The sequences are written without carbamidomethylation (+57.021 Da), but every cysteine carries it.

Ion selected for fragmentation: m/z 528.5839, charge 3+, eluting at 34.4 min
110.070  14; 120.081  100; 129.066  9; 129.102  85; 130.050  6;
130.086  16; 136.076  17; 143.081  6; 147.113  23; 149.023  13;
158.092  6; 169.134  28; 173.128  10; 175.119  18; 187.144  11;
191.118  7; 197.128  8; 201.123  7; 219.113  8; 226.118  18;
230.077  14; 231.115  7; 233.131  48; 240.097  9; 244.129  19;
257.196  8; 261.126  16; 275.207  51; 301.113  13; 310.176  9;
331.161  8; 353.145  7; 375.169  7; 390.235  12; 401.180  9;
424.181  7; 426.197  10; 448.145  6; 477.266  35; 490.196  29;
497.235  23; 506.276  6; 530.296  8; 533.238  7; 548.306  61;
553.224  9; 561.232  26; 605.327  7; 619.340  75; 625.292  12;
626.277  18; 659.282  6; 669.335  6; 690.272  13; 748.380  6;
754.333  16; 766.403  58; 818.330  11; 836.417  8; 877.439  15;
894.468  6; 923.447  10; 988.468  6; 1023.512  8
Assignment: M(+15.99)INDAEQFAASDKK, probability 0.99
Calculated monoisotopic mass: 1582.7297 Da | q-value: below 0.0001 | Source protein: Putative heat shock protein 70 (Hsp70) (G4V910) | Protein positions: 536-549 | Neutral mass: 1582.730 Da
Marked peaks:
- y1, 147.113
- y2, 275.207
- y3, 390.235
- y4, 477.266
- y5, 548.306
- y6, 619.340
- y6^2, 310.176
- y7, 766.403
- y8, 894.468
- y9, 1023.512
- b2, 261.126
- b3, 375.169
- b4, 490.196
- b5, 561.232
- b6, 690.272
- b7, 818.330
- y1-H2O, 129.102
- y1-NH3, 130.086
- y2-H2O, 257.196
- y5-H2O, 530.296
- y8-NH3, 877.439
- b2-CH4SO, 197.128
- b4-CH4SO, 426.197
- b5-CH4SO, 497.235
- b6-CH4SO, 626.277
- b7-CH4SO, 754.333
- a2, 233.131
- a5, 533.238
- int(AA), 143.081
- int(FA-CO), 191.118
- int(FA), 219.113
- int(ND), 230.077
- int(DK), 244.129
- int(NDA), 301.113
- int(SDK), 331.161
- F immonium, 120.081

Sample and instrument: In terms of species, the sample is from Schistosoma mansoni. The sample: material: male posterior third (back end); time: adult, 45 days after mouse infection; sex: male. Protease for the digest: trypsin.